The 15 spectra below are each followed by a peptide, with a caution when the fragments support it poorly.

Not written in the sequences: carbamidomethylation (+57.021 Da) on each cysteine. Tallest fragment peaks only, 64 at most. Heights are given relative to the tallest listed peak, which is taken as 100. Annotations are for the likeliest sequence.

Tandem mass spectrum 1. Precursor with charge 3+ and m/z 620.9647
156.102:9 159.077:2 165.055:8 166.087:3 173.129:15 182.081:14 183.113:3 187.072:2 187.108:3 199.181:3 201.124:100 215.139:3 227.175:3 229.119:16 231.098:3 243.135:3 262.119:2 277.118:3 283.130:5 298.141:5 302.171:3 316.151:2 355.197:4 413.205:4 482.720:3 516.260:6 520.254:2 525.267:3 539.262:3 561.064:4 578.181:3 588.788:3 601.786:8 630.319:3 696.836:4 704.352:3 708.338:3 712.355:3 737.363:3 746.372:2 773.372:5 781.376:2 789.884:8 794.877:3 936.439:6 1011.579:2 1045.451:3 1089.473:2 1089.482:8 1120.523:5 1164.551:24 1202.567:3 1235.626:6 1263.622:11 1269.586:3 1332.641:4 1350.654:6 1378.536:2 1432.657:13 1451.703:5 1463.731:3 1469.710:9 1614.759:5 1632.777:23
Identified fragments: 201.124: a2; 1164.551: b10; 1632.777: y14; 229.119: b2; 182.081: y1; 1432.657: y12; 1089.482: y9; 789.884: b14²⁺; 601.786: y10²⁺; 773.372: y13²⁺; 298.141: b3-H2O; 283.130: y2; 1614.759: y14-H2O; 696.836: b12²⁺; 1202.567: y10; 630.319: b11-H2O²⁺; 737.363: b13-H2O²⁺; 187.108: int(VS); 243.135: int(EL); 231.098: int(TE); 302.171: int(SIT); 215.139: int(IT); 781.376: b14-NH3²⁺; 746.372: b13²⁺; 316.151: b3
Best match: DISITELPEKIDVSTY with a calcium ion in place of two protons (+37.947 Da) (unlocalised)
Probability: 90%
Other candidates: none found

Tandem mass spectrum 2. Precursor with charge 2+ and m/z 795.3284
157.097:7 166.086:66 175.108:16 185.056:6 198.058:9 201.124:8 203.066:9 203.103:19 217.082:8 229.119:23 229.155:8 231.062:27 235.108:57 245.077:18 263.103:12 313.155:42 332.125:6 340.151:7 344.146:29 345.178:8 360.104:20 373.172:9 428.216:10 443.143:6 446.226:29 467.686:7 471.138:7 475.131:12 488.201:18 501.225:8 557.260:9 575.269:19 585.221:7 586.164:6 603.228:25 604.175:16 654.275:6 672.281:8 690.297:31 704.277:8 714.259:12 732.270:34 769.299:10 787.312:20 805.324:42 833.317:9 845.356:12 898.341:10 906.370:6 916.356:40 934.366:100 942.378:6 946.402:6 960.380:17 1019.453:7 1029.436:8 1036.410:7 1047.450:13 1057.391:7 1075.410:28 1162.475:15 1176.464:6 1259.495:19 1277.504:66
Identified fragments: 934.366: b8; 166.086: y1; 1277.504: b11; 235.108: int(DF-CO); 313.155: y2; 805.324: b7; 916.356: b8-H2O; 690.297: b6; 446.226: b4; 344.146: int(LDD); 231.062: int(DD); 229.119: int(LD); 787.312: b7-H2O; 360.104: int(DED); 575.269: b5; 203.103: b2; 1259.495: b11-H2O; 245.077: int(DE); 488.201: int(KDED); 175.108: a2; 1162.475: b10; 1047.450: b9; 475.131: int(DEDD); 263.103: int(DF); 428.216: b4-H2O; 203.066: int(DD-CO); 373.172: int(KDE); 557.260: b5-H2O; 217.082: int(DE-CO); 704.277: b12-NH3²⁺; 345.178: int(TKD); 201.124: int(LD-CO); 1029.436: b9-H2O; 672.281: b6-H2O; 467.686: b8²⁺; 1019.453: a9; 906.370: a8
Best match: TTKDEDDELDDFF
Probability: 99%
Other candidates: none found
Calculated monoisotopic mass: 1588.6417 Da
Mass error: +0.4 ppm

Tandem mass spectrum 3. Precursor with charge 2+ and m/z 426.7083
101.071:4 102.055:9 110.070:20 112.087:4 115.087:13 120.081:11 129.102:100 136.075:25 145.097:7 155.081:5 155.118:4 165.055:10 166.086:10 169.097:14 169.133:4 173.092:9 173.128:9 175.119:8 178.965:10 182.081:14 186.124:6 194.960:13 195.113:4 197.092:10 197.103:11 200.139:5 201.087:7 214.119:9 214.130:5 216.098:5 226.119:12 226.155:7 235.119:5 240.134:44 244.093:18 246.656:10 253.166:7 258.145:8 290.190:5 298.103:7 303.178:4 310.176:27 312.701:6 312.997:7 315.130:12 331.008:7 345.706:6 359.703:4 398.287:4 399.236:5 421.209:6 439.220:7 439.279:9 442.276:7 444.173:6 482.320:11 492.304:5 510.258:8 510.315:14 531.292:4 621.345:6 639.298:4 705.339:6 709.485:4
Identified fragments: 310.176: y2; 136.075: immonium Y; 182.081: y1; 197.092: b2-NH3; 214.119: b2; 102.055: immonium E; 510.258: y4; 439.220: y3; 186.124: a2; 421.209: y3-H2O; 639.298: y5
Best match: VNEAEKY
Probability: 99%
Other candidates: none found
Calculated monoisotopic mass: 851.4025 Da
Mass error: -0.5 ppm

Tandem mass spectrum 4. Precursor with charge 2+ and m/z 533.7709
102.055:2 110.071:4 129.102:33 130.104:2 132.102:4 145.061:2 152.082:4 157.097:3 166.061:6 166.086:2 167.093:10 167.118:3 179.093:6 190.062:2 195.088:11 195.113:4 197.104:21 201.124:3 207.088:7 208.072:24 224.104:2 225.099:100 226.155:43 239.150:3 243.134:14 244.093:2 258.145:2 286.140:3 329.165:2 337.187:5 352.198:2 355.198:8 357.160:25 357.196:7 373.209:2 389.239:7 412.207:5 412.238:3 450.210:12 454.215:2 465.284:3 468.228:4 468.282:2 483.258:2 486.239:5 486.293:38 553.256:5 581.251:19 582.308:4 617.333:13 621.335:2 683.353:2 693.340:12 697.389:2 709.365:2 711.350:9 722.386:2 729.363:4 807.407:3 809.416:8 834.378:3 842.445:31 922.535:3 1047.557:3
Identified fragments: 225.099: b2; 226.155: int(PK); 486.293: y4; 842.445: y7; 357.160: int(PQM); 197.104: a2; 581.251: b5; 243.134: y2-H2O; 617.333: y5; 450.210: b4; 711.350: int(PQMPKE); 355.198: int(PKE); 207.088: b2-H2O; 357.196: int(MPK); 389.239: y3; 337.187: int(PKE-H2O); 486.239: int(MPKE); 553.256: a5; 110.071: immonium H; 468.228: b8²⁺; 582.308: int(PQMPK); 132.102: y1; 454.215: int(PQMP); 468.282: y4-H2O; 258.145: int(KE); 102.055: immonium E
Best match: SHPQMPKEL
Probability: 99%
Other candidates: none found
Calculated monoisotopic mass: 1065.5277 Da
Mass error: -0.4 ppm

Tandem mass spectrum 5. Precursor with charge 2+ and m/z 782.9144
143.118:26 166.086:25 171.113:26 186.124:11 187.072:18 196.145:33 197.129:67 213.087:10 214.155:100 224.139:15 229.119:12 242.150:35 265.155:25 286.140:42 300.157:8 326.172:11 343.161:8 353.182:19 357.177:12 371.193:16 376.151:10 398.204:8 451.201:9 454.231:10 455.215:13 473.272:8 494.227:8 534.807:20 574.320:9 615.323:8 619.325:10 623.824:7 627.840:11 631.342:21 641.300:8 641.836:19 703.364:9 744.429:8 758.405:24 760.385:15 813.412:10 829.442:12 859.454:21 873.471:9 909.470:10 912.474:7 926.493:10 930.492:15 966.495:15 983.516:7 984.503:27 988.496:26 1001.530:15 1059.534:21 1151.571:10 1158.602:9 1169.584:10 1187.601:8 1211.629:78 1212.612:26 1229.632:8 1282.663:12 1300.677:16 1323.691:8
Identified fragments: 214.155: a2; 1211.629: b12-H2O; 286.140: int(GID); 242.150: b2; 984.503: b10-NH3; 143.118: int(LG-CO); 171.113: int(LG); 1212.612: b12-NH3; 265.155: y2; 166.086: y1; 353.182: b3-H2O; 641.836: b13-H2O²⁺; 187.072: int(DA); 371.193: b3; 1300.677: b13; 224.139: b2-H2O; 1001.530: b10; 455.215: b4-NH3; 357.177: int(GIDA); 1282.663: b13-H2O; 229.119: int(ID); 186.124: int(GK); 454.231: b4-H2O; 926.493: b9-H2O; 813.412: b8-H2O; 1323.691: y13; 300.157: int(IDA); 1229.632: b12; 615.323: b12²⁺; 983.516: b10-H2O
Best match: QIETGKSSLGIDAVF
Probability: 90%
Other candidates: none found
Calculated monoisotopic mass: 1563.8144 Da
Mass error: -0.1 ppm

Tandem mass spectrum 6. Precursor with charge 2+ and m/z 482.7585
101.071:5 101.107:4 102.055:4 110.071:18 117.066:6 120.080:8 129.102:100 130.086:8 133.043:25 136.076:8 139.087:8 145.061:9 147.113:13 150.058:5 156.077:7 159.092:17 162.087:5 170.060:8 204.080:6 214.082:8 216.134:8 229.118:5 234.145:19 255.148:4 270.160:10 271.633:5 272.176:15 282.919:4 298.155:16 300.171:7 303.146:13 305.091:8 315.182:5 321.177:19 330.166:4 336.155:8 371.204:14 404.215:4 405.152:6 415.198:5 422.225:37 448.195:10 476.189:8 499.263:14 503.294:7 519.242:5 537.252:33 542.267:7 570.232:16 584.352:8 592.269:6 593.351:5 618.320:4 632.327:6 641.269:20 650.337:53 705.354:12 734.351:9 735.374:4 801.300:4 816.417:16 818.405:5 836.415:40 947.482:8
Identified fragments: 129.102: y1-H2O; 650.337: y6; 836.415: y7; 422.225: y4; 537.252: y5; 321.177: y3; 234.145: y2; 159.092: immonium W; 298.155: b2-NH3; 147.113: y1; 130.086: y1-NH3; 216.134: y2-H2O; 632.327: y6-H2O; 519.242: y5-H2O; 818.405: b7; 415.198: int(WID); 315.182: b2; 101.107: a1; 404.215: y4-H2O; 330.166: int(IDT)
Best match: KWIDTSSK
Probability: 99%
Other candidates: none found
Calculated monoisotopic mass: 963.5025 Da
Mass error: -0.1 ppm

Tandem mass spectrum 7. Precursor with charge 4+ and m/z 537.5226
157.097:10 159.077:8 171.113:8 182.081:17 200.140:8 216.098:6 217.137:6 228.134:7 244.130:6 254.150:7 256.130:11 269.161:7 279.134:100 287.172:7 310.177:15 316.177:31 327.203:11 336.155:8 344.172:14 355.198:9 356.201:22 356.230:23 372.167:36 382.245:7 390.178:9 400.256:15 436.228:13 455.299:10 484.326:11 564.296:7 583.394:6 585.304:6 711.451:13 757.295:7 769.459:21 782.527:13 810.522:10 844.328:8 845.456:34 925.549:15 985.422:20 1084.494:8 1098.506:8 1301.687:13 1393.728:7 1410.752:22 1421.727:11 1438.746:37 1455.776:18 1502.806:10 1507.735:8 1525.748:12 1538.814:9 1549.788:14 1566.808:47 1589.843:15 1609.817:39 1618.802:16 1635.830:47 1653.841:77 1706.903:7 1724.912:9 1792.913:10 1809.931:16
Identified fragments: 279.134: y2; 1653.841: b16; 1635.830: b16-H2O; 1566.808: b15; 1438.746: b14; 356.230: b4; 1410.752: a14; 182.081: y1; 1809.931: b18; 925.549: b10; 1589.843: b16-CH4SO; 1549.788: b15-NH3; 711.451: b8; 1301.687: b13; 782.527: a9; 327.203: int(VGAV); 484.326: b5; 1421.727: b14-NH3; 1502.806: b15-CH4SO; 157.097: int(GV); 810.522: b9; 1792.913: b18-NH3; 1538.814: a15; 171.113: int(VA); 336.155: y3; 200.140: int(AK); 228.134: int(GVA); 216.098: int(QS); 244.130: int(SVG); 583.394: b6
Best match: KGVAKVGAVDM(ox)TQHQSVGGPY via the M+2 peak
Probability: 60%
Other candidates: KGVAKVGAVDM(ox)TQHQ(deam)SVGGPY via the M+1 peak (25%); KGVAKVGAVDM(ox)TQ(deam)HQSVGGPY via the M+1 peak (5%)
Either deamidation, or the instrument picked a heavier isotope.

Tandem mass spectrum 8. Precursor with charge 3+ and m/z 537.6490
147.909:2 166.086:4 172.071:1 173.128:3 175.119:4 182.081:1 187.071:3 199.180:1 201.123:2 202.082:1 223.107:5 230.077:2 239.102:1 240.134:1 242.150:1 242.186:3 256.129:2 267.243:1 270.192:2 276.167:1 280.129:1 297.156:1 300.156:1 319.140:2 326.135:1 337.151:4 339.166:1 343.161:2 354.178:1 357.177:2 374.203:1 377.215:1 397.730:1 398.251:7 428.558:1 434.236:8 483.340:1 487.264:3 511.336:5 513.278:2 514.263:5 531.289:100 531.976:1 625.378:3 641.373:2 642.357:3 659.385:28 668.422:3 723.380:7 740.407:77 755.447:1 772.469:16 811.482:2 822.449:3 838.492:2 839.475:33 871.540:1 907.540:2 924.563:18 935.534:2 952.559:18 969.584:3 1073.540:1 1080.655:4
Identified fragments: 531.289: y5; 740.407: b6; 839.475: b7; 659.385: y6; 952.559: b8; 924.563: a8; 772.469: y7; 434.236: y4; 723.380: b6-NH3; 398.251: b3; 514.263: y5-NH3; 511.336: b4; 175.119: y1; 1080.655: b9; 625.378: b5; 642.357: y6-NH3; 822.449: b7-NH3; 242.186: int(IK); 513.278: y5-H2O; 230.077: int(ND); 256.129: int(PGT); 811.482: a7; 935.534: b8-NH3; 270.192: b2; 343.161: int(LND); 641.373: y6-H2O; 357.177: int(PGTT); 531.976: precursor-NH3³⁺; 202.082: int(ND-CO); 483.340: a4; 871.540: y8; 377.215: y3; 276.167: y2; 755.447: y7-NH3; 242.150: int(LQ)
Best match: RLQLNDVIKPGTTR
Probability: 99%
Other candidates: none found
Calculated monoisotopic mass: 1609.9264 Da
Mass error: -0.8 ppm

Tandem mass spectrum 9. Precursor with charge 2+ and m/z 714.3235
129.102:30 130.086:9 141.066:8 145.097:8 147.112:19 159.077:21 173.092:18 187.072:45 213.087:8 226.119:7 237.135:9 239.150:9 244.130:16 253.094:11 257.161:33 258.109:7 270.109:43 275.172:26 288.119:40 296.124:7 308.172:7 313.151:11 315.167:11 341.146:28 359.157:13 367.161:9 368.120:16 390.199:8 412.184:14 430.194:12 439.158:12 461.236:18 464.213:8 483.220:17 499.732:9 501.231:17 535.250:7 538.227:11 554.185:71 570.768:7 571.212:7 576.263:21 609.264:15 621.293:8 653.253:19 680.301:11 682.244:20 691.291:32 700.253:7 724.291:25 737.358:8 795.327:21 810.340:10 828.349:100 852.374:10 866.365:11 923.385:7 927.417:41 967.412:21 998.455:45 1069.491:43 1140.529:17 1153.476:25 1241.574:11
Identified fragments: 828.349: y7; 187.072: b2; 998.455: y9; 270.109: b3-H2O; 1069.491: y10; 927.417: y8; 288.119: b3; 257.161: y2-H2O; 691.291: y6; 129.102: y1-H2O; 341.146: b4-H2O; 275.172: y2; 1153.476: b12; 159.077: a2; 576.263: y5; 967.412: b10; 147.112: y1; 461.236: y4; 173.092: int(TA); 501.231: b6; 1140.529: y11; 483.220: b6-H2O; 368.120: int(HDD); 244.130: int(TAA); 412.184: b5-H2O; 359.157: b4; 430.194: b5; 439.158: int(HDDA); 1241.574: y12; 253.094: int(HD); 315.167: int(TAAA); 810.340: y7-H2O; 130.086: y1-NH3; 237.135: int(VH); 499.732: y9²⁺; 621.293: y12²⁺; 390.199: y3; 737.358: b8; 145.097: int(TA-CO); 464.213: y8²⁺; 535.250: y10²⁺; 570.768: y11²⁺; 226.119: int(TAA-H2O); 308.172: int(AVH)
Best match: GETAAAVHDDADQK
Probability: 99%
Other candidates: none found
Calculated monoisotopic mass: 1426.6325 Da
Mass error: -0.0 ppm

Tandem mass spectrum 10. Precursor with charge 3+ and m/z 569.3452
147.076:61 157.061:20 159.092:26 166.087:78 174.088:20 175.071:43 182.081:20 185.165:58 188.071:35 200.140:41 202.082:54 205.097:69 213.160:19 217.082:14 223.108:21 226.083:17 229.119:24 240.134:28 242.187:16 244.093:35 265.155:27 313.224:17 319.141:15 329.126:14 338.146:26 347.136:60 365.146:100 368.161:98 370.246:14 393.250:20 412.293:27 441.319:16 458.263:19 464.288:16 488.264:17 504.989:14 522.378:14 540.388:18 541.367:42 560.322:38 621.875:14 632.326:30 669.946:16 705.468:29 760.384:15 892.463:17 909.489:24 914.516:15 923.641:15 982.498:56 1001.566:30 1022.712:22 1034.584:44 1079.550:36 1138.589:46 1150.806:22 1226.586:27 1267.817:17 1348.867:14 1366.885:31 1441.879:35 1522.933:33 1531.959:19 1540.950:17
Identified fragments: 166.087: y1; 147.076: a2; 175.071: b2; 1441.879: b13; 244.093: b3-H2O; 1522.933: b14-H2O; 632.326: b6; 1001.566: b9; 705.468: y6; 412.293: int(IAKV); 265.155: y2; 157.061: b2-H2O; 393.250: y3; 458.263: int(SEKI); 1531.959: y13; 1540.950: b14; 313.224: int(KIA); 441.319: int(KIAK); 464.288: y4; 760.384: b7; 370.246: int(KIQ); 621.875: b11²⁺
Best match: SSSEKIQKLKIAKVF
Probability: 99%
Other candidates: none found
Calculated monoisotopic mass: 1705.0138 Da
Mass error: -0.0 ppm

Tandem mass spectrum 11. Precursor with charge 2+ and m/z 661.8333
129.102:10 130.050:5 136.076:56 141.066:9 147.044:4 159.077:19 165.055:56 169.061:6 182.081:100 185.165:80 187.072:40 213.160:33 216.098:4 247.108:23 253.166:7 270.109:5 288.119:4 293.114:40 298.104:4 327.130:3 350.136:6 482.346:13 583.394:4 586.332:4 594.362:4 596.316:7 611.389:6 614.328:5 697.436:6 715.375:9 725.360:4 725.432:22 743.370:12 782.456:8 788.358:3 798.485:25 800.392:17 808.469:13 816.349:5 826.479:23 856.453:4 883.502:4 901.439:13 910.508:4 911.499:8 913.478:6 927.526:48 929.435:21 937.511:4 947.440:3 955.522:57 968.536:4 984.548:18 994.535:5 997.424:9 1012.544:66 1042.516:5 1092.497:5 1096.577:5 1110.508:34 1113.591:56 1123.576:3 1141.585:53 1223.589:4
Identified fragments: 182.081: y1; 185.165: a2; 1012.544: b9; 955.522: b8; 1113.591: a10; 136.076: immonium Y; 1141.585: b10; 927.526: a8; 187.072: int(EG); 293.114: y2-H2O; 1110.508: y9; 213.160: b2; 798.485: a7; 826.479: b7; 725.432: b6; 159.077: int(EG-CO); 984.548: a9; 482.346: b4; 808.469: b7-H2O; 997.424: y8; 697.436: a6; 611.389: b5; 350.136: y3-H2O; 169.061: int(EG-H2O); 1092.497: y9-H2O; 994.535: b9-H2O; 270.109: int(TEG-H2O); 216.098: int(NT); 1223.589: y10; 583.394: a5; 937.511: b8-H2O; 594.362: b5-NH3; 288.119: int(TEG); 1123.576: b10-H2O
Best match: VIIRENTEGEY
Probability: 80%
Other candidates: VLIRENTEGEY (15%)
The I/L forms fit the peaks equally well.

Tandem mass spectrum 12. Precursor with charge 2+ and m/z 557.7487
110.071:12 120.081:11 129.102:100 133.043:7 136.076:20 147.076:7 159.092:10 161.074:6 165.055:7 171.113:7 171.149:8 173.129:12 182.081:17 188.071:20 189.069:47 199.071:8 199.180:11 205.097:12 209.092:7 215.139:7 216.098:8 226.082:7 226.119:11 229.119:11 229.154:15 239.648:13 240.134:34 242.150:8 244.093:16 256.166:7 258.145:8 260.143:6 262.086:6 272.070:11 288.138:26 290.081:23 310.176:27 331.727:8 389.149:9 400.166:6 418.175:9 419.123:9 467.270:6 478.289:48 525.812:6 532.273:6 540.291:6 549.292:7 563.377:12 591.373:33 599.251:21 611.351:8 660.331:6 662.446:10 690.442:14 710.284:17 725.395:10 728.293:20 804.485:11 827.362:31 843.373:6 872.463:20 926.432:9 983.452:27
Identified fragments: 189.069: b2; 827.362: y6; 310.176: y2; 983.452: y8; 288.138: b3; 599.251: y4; 728.293: y5; 136.076: immonium Y; 182.081: y1; 710.284: y5-H2O; 419.123: int(ECE); 389.149: int(VEC); 926.432: y7; 418.175: int(CEK); 256.166: int(GVV); 133.043: immonium C(cam); 260.143: a3; 400.166: int(CEK-H2O); 161.074: a2
Best match: MGVVECEKY
Probability: 99%
Other candidates: none found
Calculated monoisotopic mass: 1113.4835 Da
Mass error: -0.6 ppm

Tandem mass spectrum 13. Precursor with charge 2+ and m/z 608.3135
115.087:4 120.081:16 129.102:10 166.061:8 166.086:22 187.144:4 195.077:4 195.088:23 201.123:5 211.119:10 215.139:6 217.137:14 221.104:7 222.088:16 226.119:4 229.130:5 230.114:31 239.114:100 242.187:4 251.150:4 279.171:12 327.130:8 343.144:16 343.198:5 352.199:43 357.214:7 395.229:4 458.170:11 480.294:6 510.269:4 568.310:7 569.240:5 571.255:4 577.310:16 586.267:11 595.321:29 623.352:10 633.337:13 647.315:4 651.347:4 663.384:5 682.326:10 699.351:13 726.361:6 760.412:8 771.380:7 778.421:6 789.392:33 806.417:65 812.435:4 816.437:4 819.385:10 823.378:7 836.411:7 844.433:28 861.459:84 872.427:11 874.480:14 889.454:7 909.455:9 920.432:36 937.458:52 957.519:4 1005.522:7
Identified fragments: 239.114: b2; 806.417: b7; 937.458: b8; 352.199: b3; 920.432: b8-NH3; 789.392: b7-NH3; 595.321: b5; 166.086: y1; 343.144: int(PNM); 120.081: immonium F; 577.310: b5-H2O; 279.171: y2; 458.170: int(DPNM); 211.119: a2; 327.130: int(DPN); 357.214: int(LKD); 221.104: b2-H2O; 480.294: b4; 778.421: a7; 251.150: int(HL); 242.187: int(LK)
Best match: THLKDPNMIF
Probability: 99%
Other candidates: none found
Calculated monoisotopic mass: 1214.6118 Da
Mass error: +0.5 ppm

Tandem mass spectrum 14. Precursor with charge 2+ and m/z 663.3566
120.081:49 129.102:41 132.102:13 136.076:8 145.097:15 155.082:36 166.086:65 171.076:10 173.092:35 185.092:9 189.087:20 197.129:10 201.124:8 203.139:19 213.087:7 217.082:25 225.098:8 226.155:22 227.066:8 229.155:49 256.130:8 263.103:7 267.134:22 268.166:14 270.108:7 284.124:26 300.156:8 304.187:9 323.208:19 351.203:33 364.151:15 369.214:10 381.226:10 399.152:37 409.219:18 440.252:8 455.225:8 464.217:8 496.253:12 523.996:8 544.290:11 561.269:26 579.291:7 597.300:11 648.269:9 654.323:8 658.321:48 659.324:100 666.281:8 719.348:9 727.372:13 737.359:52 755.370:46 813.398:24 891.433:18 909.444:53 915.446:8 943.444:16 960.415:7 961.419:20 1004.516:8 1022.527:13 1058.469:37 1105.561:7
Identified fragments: 909.444: b10; 737.359: b8-H2O; 755.370: b8; 203.139: y2; 891.433: b10-H2O; 409.219: b4; 268.166: int(PGI); 132.102: y1; 727.372: a8; 1022.527: b11; 496.253: b5; 597.300: b6; 381.226: a4; 369.214: int(TPGI); 304.187: y3; 455.225: b10²⁺; 256.130: int(GTP); 440.252: int(PGITA); 1004.516: b11-H2O; 654.323: b7; 1105.561: b12-H2O; 579.291: b6-H2O
Best match: TGIHSTGTPGITAL
Probability: 99%
Other candidates: none found
Calculated monoisotopic mass: 1324.6987 Da
Mass error: -0.0 ppm

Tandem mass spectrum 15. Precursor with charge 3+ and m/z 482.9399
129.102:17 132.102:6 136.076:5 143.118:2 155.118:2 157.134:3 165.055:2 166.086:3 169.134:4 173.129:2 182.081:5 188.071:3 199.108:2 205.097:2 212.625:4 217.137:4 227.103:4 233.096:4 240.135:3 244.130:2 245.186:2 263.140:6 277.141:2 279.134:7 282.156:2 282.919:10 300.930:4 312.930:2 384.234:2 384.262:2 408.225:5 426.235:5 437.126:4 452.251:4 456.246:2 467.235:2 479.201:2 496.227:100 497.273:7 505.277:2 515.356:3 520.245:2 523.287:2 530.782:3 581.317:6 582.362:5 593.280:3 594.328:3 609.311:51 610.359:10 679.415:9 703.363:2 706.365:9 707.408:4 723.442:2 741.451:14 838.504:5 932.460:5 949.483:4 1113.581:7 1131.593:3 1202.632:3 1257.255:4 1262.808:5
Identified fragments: 496.227: b4; 609.311: b5; 741.451: y7; 610.359: int(PEKAAL); 706.365: b6; 497.273: int(PEKAA); 1113.581: b10-H2O; 581.317: a5; 132.102: y1; 932.460: b8; 426.235: int(PEKA); 838.504: y8; 227.103: int(PE); 452.251: int(PPEK); 1131.593: b10; 530.782: b9²⁺; 1202.632: b11; 515.356: y5; 594.328: int(PPEKAA); 479.201: b4-NH3; 199.108: int(PE-CO); 523.287: int(PPEKA); 384.262: int(KAAL); 277.141: b2-NH3; 723.442: y7-H2O; 245.186: y2
Best match: HRSDLPPEKAALL
Probability: 99%
Other candidates: none found
Calculated monoisotopic mass: 1445.7991 Da
Mass error: -0.8 ppm

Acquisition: The analysed material came from Caenorhabditis elegans. Proteins were proteolysed with chymotrypsin.